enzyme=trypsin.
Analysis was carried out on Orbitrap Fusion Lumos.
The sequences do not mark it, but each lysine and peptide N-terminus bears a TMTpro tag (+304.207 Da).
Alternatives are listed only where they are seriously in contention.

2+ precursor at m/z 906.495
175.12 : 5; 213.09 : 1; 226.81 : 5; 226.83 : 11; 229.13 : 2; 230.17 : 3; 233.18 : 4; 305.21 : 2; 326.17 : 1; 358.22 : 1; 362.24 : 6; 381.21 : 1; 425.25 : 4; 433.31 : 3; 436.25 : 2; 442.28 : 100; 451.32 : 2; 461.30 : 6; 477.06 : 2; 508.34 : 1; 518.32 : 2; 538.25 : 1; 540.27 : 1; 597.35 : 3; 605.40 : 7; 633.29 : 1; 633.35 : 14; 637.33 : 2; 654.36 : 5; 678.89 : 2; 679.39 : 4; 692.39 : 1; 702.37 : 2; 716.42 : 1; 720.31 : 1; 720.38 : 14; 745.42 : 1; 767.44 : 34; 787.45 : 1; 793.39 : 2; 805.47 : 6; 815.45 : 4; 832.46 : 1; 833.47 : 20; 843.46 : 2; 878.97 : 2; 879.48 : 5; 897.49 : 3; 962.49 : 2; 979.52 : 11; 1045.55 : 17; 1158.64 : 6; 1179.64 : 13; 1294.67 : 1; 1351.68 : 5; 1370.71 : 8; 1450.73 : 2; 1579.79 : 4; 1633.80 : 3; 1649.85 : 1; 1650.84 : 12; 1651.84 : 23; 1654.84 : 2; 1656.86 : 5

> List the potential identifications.
GVGN[+0.9840]SIPDIPDPVAR
Reliability: very strong

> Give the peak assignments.
m/z 442.28: y4
m/z 767.44: y7
m/z 833.47: b6
m/z 1045.55: b8
m/z 633.35: b4
m/z 720.38: b5
m/z 1179.64: y11
m/z 979.52: y9
m/z 1370.71: b11
m/z 1158.64: b9
m/z 805.47: a6
m/z 461.30: b2
m/z 362.24: b1
m/z 175.12: y1
m/z 654.36: y6
m/z 1351.68: y13
m/z 815.45: b6-H2O
m/z 425.25: y4-NH3
m/z 433.31: a2
m/z 897.49: precursor-H2O^2+
m/z 305.21: tag ion
m/z 518.32: b3
m/z 702.37: b5-H2O
m/z 637.33: y6-NH3
m/z 229.13: y2-NH3
m/z 962.49: y9-NH3
m/z 538.25: internal PDIPD
m/z 1294.67: y12
m/z 692.39: a5
m/z 213.09: internal PD
m/z 326.17: internal IPD
m/z 540.27: y5-NH3

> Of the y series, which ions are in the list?
y1, y4, y6, y7, y9, y11, y12 and y13.

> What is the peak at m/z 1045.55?
The peak at m/z 1045.55 belongs to b8, i.e. the first 8 residues (GVGNSIPD), charge 1+.

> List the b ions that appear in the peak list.
b1, b2, b3, b4, b5, b6, b8, b9 and b11.